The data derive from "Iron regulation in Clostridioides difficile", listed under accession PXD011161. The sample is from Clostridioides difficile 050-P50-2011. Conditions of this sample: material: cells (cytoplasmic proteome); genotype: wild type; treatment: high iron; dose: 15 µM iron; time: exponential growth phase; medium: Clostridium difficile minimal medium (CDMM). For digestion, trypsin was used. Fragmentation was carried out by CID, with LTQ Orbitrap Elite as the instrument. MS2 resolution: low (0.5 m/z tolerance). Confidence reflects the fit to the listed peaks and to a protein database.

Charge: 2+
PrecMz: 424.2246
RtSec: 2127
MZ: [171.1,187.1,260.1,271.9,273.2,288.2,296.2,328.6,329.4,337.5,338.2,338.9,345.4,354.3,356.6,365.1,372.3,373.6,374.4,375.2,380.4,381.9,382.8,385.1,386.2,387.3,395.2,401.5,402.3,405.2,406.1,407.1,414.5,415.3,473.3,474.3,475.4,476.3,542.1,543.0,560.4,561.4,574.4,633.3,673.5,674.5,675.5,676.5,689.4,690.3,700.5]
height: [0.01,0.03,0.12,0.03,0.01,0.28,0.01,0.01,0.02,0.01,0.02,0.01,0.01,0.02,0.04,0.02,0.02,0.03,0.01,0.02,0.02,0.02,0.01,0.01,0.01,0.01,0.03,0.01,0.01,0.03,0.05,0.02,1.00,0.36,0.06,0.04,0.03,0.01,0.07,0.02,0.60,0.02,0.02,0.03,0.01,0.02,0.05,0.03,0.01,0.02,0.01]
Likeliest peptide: TWSANLR (0.99)
Mods: none | Mass error: -0.2 ppm | Share of listed intensity explained: 32% | Backbone bonds with an ion: 2 of 6 | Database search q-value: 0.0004 | Protein: Large ribosomal subunit protein bL28 (rpmB, Q182Q0) | Species: Clostridioides difficile | Precursor neutral mass: 846.435 Da
Ions assigned: 260.1 is a2; 288.2 is b2 or y2; 473.3 is y4; 560.4 is y5; 561.4 is y5 isotope